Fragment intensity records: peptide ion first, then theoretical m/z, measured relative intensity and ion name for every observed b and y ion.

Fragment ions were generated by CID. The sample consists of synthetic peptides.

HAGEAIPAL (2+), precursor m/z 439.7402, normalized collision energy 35
132.10 = 9 y1; 198.09 = 1 b4^2;
203.14 = 6 y2; 209.10 = 1 b2;
266.12 = 1 b3; 290.15 = 2 b6^2;
300.19 = 795 y3; 338.67 = 56 b7^2;
374.19 = 81 b8^2; 395.17 = 3 b4;
413.28 = 5 y4; 466.20 = 5 b5;
484.31 = 1 y5; 579.29 = 999 b6;
613.36 = 1 y6; 670.38 = 1 y7;
676.34 = 2 b7; 747.38 = 74 b8

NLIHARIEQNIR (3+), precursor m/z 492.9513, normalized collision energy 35
175.12 = 6 y1; 228.13 = 75 b2;
239.64 = 1 b4^2; 275.16 = 1 b5^2;
288.20 = 3 y2; 341.22 = 93 b3;
353.21 = 15 b6^2; 386.72 = 1 y6^2;
402.25 = 7 y3; 409.75 = 6 b7^2;
464.77 = 39 y7^2; 474.27 = 22 b8^2;
478.28 = 27 b4; 500.29 = 120 y8^2;
530.30 = 22 y4; 538.30 = 3 b9^2;
549.31 = 7 b5; 568.82 = 812 y9^2;
595.33 = 10 b10^2; 625.36 = 999 y10^2;
651.87 = 9 b11^2; 659.35 = 9 y5;
705.42 = 1 b6; 772.43 = 11 y6;
818.50 = 1 b7; 947.54 = 1 b8;
1075.60 = 1 b9

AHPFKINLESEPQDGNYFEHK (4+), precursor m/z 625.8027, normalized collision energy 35
187.43 = 6 y4^3; 194.44 = 1 b5^3;
207.11 = 2 y3^2; 209.10 = 101 b2;
227.12 = 21 b4^2; 232.14 = 6 b6^3;
270.15 = 10 b7^3; 284.17 = 24 y2;
291.16 = 4 b5^2; 306.16 = 2 b3;
337.15 = 10 y8^3; 362.18 = 12 y5^2;
379.84 = 9 y9^3; 379.87 = 9 b10^3;
412.19 = 13 y10^3; 413.21 = 8 y3;
419.20 = 22 y6^2; 422.89 = 28 b11^3;
447.71 = 60 y7^2; 453.22 = 13 b4;
455.20 = 18 y11^3; 455.24 = 18 b12^3;
461.27 = 24 b8^2; 484.21 = 20 y12^3;
497.92 = 38 b13^3; 505.22 = 53 y8^2;
536.27 = 40 b14^3; 555.27 = 62 b15^3;
560.28 = 77 y4; 569.25 = 68 y9^2;
569.31 = 68 b10^2; 581.32 = 48 b5;
593.29 = 94 b16^3; 682.30 = 67 y11^2;
682.35 = 67 b12^2; 683.33 = 43 y17^3;
694.40 = 14 b6; 696.67 = 17 b18^3;
723.35 = 38 y5; 732.35 = 16 y18^3;
739.68 = 40 b19^3; 746.38 = 54 b13^2;
764.70 = 999 y19^3; 785.37 = 38 b20^3;
790.34 = 35 y13^2; 803.90 = 39 b14^2;
808.45 = 61 b7; 810.39 = 32 y20^3;
832.41 = 69 b15^2; 837.39 = 58 y6;
846.88 = 31 y14^2; 889.43 = 78 b16^2;
894.41 = 15 y7; 903.90 = 16 y15^2;
921.53 = 8 b8; 970.96 = 5 b17^2;
1009.44 = 34 y8; 1024.49 = 11 y17^2;
1044.49 = 3 b18^2; 1050.57 = 10 b9;
1098.02 = 4 y18^2; 1109.02 = 1 b19^2;
1137.50 = 8 y9; 1137.61 = 8 b10;
1234.55 = 6 y10; 1266.65 = 4 b11;
1363.59 = 1 y11; 1363.70 = 1 b12;
1450.62 = 1 y12; 1606.79 = 1 b14

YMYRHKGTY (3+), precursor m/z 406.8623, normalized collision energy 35
182.08 = 44 y1; 234.63 = 1 y4^2;
283.13 = 7 y2; 295.11 = 40 b2;
303.16 = 9 y5^2; 307.64 = 16 b4^2;
340.15 = 7 y3; 376.17 = 10 b5^2;
381.21 = 23 y6^2; 440.22 = 39 b6^2;
458.17 = 2 b3; 462.74 = 999 y7^2;
468.25 = 27 y4; 468.73 = 27 b7^2;
519.25 = 205 b8^2; 528.26 = 792 y8^2;
605.30 = 11 y5; 614.28 = 2 b4;
751.33 = 2 b5; 761.41 = 2 y6;
879.43 = 1 b6; 924.47 = 1 y7;
936.45 = 1 b7

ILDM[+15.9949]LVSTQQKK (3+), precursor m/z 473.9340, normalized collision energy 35
147.11 = 5 y1; 202.14 = 2 y3^2;
227.18 = 55 b2; 266.17 = 1 y4^2;
275.21 = 3 y2; 342.20 = 5 b3;
360.21 = 12 y6^2; 403.27 = 8 y3;
409.74 = 13 y7^2; 466.28 = 16 y8^2;
489.24 = 5 b4; 531.32 = 7 y4;
539.80 = 40 y9^2; 597.31 = 999 y10^2;
602.32 = 14 b5; 632.37 = 6 y5;
637.34 = 3 b11^2; 653.86 = 407 y11^2;
701.39 = 11 b6; 719.40 = 18 y6;
788.42 = 1 b7; 818.47 = 4 y7;
889.47 = 1 b8; 931.56 = 2 y8;
1017.53 = 1 b9; 1078.59 = 1 y9;
1145.59 = 1 b10